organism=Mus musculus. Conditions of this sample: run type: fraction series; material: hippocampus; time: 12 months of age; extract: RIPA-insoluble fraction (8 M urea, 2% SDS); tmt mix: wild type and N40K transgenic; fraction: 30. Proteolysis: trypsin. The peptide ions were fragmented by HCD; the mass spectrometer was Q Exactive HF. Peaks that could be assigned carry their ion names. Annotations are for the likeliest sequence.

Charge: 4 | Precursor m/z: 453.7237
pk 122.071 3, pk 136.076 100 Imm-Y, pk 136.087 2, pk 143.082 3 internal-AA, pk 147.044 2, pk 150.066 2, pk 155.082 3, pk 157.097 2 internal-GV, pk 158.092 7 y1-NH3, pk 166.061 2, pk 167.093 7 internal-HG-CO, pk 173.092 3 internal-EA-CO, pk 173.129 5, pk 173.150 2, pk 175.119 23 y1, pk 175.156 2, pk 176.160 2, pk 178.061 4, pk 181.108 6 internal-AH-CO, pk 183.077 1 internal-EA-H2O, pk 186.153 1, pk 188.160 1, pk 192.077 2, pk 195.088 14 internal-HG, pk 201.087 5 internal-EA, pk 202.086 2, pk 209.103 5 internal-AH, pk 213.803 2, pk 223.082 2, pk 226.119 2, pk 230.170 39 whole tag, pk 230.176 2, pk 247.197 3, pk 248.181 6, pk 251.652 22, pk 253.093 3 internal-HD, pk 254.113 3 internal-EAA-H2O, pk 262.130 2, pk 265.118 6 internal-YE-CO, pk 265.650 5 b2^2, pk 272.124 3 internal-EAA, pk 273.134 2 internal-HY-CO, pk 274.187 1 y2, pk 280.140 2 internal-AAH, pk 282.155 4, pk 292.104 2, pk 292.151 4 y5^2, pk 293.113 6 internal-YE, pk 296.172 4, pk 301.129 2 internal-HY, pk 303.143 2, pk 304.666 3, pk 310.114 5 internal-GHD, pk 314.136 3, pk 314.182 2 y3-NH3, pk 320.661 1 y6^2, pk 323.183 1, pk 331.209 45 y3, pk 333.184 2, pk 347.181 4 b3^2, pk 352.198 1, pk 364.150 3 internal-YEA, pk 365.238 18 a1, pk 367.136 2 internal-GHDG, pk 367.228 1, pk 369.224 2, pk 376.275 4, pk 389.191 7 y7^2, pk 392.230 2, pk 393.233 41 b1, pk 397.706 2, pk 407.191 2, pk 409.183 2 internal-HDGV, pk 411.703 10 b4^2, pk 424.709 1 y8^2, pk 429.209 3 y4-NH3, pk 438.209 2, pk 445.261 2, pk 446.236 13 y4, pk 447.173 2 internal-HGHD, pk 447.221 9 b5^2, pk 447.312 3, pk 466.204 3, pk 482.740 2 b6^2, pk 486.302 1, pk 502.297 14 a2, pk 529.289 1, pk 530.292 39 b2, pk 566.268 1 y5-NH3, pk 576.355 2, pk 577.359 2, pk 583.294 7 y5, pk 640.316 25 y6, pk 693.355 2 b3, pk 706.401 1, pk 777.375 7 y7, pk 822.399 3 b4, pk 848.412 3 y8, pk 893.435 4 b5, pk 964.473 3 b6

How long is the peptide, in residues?
A total of 14 residues.

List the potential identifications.
1. [TMT6plex]-YHYEAAAHGHDGVR (99%)

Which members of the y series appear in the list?
y1, y2, y3, y4, y5, y6, y7 and y8.

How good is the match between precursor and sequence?
Calculation gives m/z 453.7248, hence an error of -2.5 ppm.